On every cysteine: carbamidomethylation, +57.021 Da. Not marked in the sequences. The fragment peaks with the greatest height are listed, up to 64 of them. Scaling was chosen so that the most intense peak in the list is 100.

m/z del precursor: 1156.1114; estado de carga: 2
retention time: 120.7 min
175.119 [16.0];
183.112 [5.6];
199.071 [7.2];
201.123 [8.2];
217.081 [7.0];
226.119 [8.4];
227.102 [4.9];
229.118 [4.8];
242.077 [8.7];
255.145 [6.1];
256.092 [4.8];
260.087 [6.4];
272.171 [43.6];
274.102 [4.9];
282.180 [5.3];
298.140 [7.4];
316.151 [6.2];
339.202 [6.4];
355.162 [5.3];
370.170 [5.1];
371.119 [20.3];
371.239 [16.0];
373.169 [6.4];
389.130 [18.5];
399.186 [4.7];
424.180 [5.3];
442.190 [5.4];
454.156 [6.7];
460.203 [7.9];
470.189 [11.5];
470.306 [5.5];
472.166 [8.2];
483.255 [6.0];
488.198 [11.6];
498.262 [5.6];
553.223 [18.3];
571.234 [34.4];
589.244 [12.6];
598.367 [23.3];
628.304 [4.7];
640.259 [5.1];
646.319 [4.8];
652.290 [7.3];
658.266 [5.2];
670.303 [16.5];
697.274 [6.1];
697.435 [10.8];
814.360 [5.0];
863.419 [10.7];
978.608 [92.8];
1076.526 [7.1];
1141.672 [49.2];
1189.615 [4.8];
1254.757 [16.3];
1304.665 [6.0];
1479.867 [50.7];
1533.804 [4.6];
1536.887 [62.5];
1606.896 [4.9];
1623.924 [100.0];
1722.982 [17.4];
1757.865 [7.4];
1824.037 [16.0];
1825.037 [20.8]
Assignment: DGSEVTVSGPQLYPALVGAVVPR
P(correct): 90%
Molecular formula: C103H167N27O33
Calculated monoisotopic mass: 2310.2220 Da
Error: -5.9 ppm
Backbone bonds with an ion: 16 of 22
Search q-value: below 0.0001
Source protein: Zinc metalloprotease (SPO1668, Q5LSU8)
Location: 216-238
Species: Ruegeria pomeroyi
Marked peaks:
m/z 175.119: y1
m/z 272.171: y2
m/z 371.239: y3
m/z 470.306: y4
m/z 598.367: y6
m/z 697.435: y7
m/z 978.608: y10
m/z 1141.672: y11
m/z 1254.757: y12
m/z 1479.867: y14
m/z 1536.887: y15
m/z 1623.924: y16
m/z 1722.982: y17
m/z 1824.037: y18
m/z 260.087: b3
m/z 389.130: b4
m/z 488.198: b5
m/z 589.244: b6
m/z 255.145: y2-NH3
m/z 1606.896: y16-NH3
m/z 242.077: b3-H2O
m/z 371.119: b4-H2O
m/z 470.189: b5-H2O
m/z 571.234: b6-H2O
m/z 670.303: b7-H2O
m/z 814.360: b9-H2O
m/z 460.203: a5
m/z 183.112: int VT-H2O
m/z 199.071: int SE-H2O
m/z 201.123: int VT
m/z 217.081: int SE
m/z 226.119: int PQ
m/z 229.118: int EV
m/z 256.092: int GSE-H2O
m/z 274.102: int GSE
m/z 282.180: int PAL
m/z 298.140: int SEV-H2O
m/z 316.151: int SEV
m/z 339.202: int PQL
m/z 370.170: int SGPQ
m/z 373.169: int GSEV
m/z 1825.037: y18 isotope

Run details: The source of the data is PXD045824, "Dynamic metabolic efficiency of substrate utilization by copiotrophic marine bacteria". Organisms in this study: Alteromonas macleodii and Ruegeria pomeroyi DSS-3. Digestion of the proteins employed trypsin. Analysis was carried out on Orbitrap Fusion.